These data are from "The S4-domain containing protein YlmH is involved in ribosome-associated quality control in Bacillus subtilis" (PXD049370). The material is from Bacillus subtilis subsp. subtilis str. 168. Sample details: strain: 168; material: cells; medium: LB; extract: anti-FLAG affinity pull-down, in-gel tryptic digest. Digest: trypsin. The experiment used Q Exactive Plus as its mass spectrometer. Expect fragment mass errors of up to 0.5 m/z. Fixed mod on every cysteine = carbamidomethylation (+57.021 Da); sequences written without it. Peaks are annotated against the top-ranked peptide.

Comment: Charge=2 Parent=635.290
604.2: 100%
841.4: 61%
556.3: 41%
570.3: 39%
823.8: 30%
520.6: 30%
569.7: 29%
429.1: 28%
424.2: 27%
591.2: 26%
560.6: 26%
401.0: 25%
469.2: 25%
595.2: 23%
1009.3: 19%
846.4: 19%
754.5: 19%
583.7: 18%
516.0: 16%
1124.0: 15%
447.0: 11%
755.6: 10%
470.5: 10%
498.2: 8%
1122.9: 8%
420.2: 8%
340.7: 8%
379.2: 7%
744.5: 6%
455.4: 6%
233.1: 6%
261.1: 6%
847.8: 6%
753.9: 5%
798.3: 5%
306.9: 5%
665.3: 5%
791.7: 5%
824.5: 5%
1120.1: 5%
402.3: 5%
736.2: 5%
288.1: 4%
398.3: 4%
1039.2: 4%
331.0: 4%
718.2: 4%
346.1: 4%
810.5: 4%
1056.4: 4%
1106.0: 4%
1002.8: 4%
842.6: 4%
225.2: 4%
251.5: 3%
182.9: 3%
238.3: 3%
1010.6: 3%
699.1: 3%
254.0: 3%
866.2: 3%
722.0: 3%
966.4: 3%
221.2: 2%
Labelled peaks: y2 = 261.1 | y3 = 424.2 | y6 = 754.5 | y7 = 841.4 | b4 = 429.1 | b5 = 516.0 | b7 = 718.2 | b8 = 846.4 | b9 = 1009.3 | y6-H2O = 736.2 | b5-H2O = 498.2 | a3 = 288.1 | a4 = 401.0 | y6 isotope = 755.6 | y7 isotope = 842.6
Best match: [-17.0265]-QGFISDSQYNK
Match confidence: secure, 99%
Competing matches: none
Matched intensity: 31%; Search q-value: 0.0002; Taxon: Bacillus subtilis; Measured neutral mass: 1268.565 Da